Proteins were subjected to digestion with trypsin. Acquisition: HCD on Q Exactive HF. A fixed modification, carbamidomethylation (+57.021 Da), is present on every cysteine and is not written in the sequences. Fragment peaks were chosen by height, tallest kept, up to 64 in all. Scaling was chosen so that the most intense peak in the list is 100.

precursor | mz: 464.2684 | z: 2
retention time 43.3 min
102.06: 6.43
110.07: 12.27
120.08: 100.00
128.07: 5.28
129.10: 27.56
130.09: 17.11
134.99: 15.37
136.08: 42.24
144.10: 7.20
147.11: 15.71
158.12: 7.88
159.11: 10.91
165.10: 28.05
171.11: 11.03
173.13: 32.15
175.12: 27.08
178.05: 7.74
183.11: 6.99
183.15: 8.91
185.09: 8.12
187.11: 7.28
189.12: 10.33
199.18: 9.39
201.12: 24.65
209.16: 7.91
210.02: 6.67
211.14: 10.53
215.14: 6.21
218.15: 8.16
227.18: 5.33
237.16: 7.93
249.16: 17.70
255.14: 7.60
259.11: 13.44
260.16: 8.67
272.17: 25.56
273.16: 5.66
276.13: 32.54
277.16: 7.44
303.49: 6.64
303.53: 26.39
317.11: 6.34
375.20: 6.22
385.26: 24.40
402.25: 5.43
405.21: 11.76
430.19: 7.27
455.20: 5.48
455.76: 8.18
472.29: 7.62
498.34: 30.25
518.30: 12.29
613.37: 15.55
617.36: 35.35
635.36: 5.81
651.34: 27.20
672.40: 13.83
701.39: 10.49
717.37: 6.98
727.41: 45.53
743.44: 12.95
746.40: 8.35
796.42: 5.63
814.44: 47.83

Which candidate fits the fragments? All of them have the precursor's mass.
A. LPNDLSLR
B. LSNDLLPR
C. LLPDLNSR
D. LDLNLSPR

B, LSNDLLPR. The matched b and y ions number 3 for A, 8 for B, 3 for C and 4 for D.

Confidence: firm, 99%
Fragment matches: y1 175.12 | y2 272.17 | y3 385.26 | y4 498.34 | y5 613.37 | y6 727.41 | y7 814.44 | b2 201.12 | y2-NH3 255.14 | y7-H2O 796.42 | b2-H2O 183.11 | a2 173.13 | parent-NH3++ 455.76 | internal SND 317.11